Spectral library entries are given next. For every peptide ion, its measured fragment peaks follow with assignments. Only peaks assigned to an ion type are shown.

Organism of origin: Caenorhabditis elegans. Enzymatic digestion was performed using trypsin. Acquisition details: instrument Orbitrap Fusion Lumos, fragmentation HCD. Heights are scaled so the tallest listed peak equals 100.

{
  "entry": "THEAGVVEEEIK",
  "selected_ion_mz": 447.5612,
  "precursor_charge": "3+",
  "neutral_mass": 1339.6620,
  "Mz": [110.072, 129.103, 130.087, 147.113, 239.115, 260.199, 368.159, 370.126, 371.231, 388.138, 389.247, 478.208, 496.219, 518.287, 567.294, 577.278, 595.289, 629.318, 647.330, 694.353, 746.397],
  "I": [10, 20, 13, 40, 32, 36, 22, 10, 18, 25, 10, 11, 94, 37, 33, 18, 100, 30, 87, 11, 42],
  "annotation": ["imm. H", "y1-H2O", "y1-NH3", "y1", "b2", "y2", "b3", "int. EEE-H2O", "y3-H2O", "int. EEE", "y3", "b5-H2O", "b5", "y4", "a6", "b6-H2O", "b6", "y5-H2O", "y5", "b7", "y6"]
}
Estimated confidence: confident

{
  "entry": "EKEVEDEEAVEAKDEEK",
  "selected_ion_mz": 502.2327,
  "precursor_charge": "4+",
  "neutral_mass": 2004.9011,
  "Mz": [129.103, 143.118, 147.114, 171.114, 201.088, 217.083, 227.067, 229.119, 240.136, 245.078, 258.147, 259.094, 276.157, 300.157, 356.110, 360.185, 369.180, 374.121, 387.191, 415.701, 424.707, 445.160, 468.249, 474.242, 509.760, 520.230, 565.277, 574.281, 597.293, 629.800, 638.805, 648.325, 696.317, 712.320, 719.362, 730.330, 830.395, 848.405, 947.472, 1018.509],
  "I": [31, 16, 15, 17, 13, 19, 17, 10, 34, 32, 25, 11, 23, 10, 11, 16, 37, 17, 20, 41, 25, 10, 76, 61, 81, 26, 52, 52, 22, 27, 15, 28, 20, 30, 64, 15, 25, 100, 31, 19],
  "annotation": ["y1-H2O", "int. AV-CO", "y1", "int. AV", "int. EA", "int. ED-CO", "int. ED-H2O", "int. EV", "b2-H2O", "int. ED", "b2", "int. EE", "y2", "int. EAV", "int. EDE-H2O", "y6++", "b3-H2O", "int. EDE", "b3", "y7-H2O++", "y7++", "int. DEEA", "b4-H2O", "y8++", "y9++", "y4", "y10-H2O++", "y10++", "b5-H2O", "y11-H2O++", "y11++", "y5", "y12++", "b6-H2O", "y6", "b6", "y7-H2O", "y7", "y8", "y9"]
}
Estimated confidence: confident